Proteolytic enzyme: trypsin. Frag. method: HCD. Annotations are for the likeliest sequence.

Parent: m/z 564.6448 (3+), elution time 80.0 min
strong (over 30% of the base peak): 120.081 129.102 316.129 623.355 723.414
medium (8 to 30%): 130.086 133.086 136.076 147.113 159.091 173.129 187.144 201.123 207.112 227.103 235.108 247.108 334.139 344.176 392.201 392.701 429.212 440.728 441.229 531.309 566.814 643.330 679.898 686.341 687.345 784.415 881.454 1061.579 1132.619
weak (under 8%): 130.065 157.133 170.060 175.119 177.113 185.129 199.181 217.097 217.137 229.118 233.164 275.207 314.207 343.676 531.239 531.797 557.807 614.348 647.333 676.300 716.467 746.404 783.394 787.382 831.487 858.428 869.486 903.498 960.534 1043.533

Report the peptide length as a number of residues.
It has 15 residues.

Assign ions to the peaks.
y1 at 147.11; y2 at 275.21; y6 at 716.47; y7 at 831.49; y8 at 960.53; y9 at 1061.58; y10 at 1132.62; y10++ at 566.81; y11++ at 623.36; y12++ at 679.90; y13++ at 723.41; b2 at 247.11; b3 at 334.14; y1-H2O at 129.10; y1-NH3 at 130.09; y10-H2O++ at 557.81; y11-H2O++ at 614.35; b3-H2O at 316.13; b4-H2O at 429.21; int LA-CO at 157.13; int SL-CO at 173.13; int LA at 185.13; int SL at 201.12; int FS-CO at 207.11; int FS-H2O at 217.10; int FS at 235.11; int SLL at 314.21; F immonium at 120.08

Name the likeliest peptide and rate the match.
[Acetyl]-GFSLLATEDKEALKK
Confidence: 0.99

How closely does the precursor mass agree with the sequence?
From the calculated m/z, 564.6453, an error of -0.9 ppm follows.

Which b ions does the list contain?
b2 and b3.

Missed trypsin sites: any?
2; cleavage was missed after K10 and K14.

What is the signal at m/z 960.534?
m/z 960.534 is identified as y8, representing the last 8 residues (EDKEALKK), charge 1+.